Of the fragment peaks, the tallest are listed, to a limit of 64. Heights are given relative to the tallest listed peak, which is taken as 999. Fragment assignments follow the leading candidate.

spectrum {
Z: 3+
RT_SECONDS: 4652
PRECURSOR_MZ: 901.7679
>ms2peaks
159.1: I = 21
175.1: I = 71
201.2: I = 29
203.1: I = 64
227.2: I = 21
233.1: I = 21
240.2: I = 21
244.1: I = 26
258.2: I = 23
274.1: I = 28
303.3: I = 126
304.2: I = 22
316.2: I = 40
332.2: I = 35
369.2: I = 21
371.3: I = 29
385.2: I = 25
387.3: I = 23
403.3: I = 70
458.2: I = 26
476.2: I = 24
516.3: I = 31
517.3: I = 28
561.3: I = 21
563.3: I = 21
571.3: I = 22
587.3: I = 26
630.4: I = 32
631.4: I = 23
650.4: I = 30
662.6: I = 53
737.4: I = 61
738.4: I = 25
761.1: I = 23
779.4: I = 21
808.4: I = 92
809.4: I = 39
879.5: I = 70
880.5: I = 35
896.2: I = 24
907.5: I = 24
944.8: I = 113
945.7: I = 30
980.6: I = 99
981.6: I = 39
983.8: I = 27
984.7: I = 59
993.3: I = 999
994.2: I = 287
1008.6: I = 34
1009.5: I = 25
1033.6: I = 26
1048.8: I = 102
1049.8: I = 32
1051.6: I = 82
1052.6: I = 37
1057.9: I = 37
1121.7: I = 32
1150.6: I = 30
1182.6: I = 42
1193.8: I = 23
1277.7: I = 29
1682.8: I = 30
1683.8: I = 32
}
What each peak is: no assignments
Peptide: no peptide assigned
Neutral mass: 2702.282 Da

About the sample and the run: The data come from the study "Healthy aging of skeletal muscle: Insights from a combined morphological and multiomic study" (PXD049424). The sample comes from Homo sapiens. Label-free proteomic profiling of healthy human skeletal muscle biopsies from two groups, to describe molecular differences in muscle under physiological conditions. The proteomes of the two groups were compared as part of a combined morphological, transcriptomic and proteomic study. The sample: material: skeletal muscle biopsy; clinical group: healthy (no neuromuscular disorder); extract: whole tissue protein lysate, tryptic digest. The digestion used trypsin. The peptide ions were fragmented by HCD; the mass spectrometer was Orbitrap Fusion Lumos. The fragment scans are low resolution (about ±0.5 m/z).